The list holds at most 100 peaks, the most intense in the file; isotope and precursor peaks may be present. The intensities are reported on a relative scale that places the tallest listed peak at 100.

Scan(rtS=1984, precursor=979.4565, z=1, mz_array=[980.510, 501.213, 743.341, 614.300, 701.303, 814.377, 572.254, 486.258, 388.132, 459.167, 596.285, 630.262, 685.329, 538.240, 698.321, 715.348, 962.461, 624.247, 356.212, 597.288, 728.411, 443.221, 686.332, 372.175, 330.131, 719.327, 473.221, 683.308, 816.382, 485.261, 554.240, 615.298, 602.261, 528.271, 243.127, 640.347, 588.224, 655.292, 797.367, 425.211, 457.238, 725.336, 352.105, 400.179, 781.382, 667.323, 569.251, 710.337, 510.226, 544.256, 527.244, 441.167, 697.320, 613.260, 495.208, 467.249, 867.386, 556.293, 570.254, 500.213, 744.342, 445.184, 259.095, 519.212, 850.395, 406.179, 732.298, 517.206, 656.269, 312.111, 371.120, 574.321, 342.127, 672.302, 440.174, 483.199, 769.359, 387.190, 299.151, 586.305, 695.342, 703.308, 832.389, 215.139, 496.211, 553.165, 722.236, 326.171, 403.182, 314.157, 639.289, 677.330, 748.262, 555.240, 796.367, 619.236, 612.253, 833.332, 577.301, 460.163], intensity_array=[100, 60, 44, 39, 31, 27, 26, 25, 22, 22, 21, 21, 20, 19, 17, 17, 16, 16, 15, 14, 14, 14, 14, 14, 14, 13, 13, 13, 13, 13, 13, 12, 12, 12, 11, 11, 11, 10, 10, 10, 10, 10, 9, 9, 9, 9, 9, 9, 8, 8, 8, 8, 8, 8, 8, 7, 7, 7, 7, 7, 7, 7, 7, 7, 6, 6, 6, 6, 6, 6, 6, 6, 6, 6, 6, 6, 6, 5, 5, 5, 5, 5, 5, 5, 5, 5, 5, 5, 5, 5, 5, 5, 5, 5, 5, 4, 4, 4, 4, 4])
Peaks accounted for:
495.208: y4
624.247: y5
850.395: y7
243.127: b2
356.212: b3
485.261: b4
614.300: b5
743.341: b6
814.377: b7
719.327: y6-H2O
832.389: y7-H2O
467.249: b4-H2O
596.285: b5-H2O
725.336: b6-H2O
796.367: b7-H2O
215.139: a2
586.305: a5
715.348: a6
962.461: precursor-NH3
330.131: internal-EEA
372.175: internal-IEE
388.132: internal-EEE
459.167: internal-EEEA
501.213: internal-IEEE
460.163: internal-EEEA isotope
496.211: y4 isotope
597.288: b5-H2O isotope
615.298: b5 isotope
744.342: b6 isotope
ID: EIIEEEAF [98%]
Modifications: none
Theoretical neutral mass: 978.4546 Da
Mass error: -5.5 ppm
Explained intensity: 38%
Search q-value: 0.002
Protein match: Eukaryotic translation initiation factor 4 gamma 2 (EIF4G2, P78344)
Observed mass: 978.449 Da
Residues whose order the peaks leave open: none

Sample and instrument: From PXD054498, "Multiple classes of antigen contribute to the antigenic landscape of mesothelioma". Sample origin: Homo sapiens. The peptides under study were measured in the absence of a protease digestion step. What were the spectra measured on? Bruker Daltonics timsTOF series.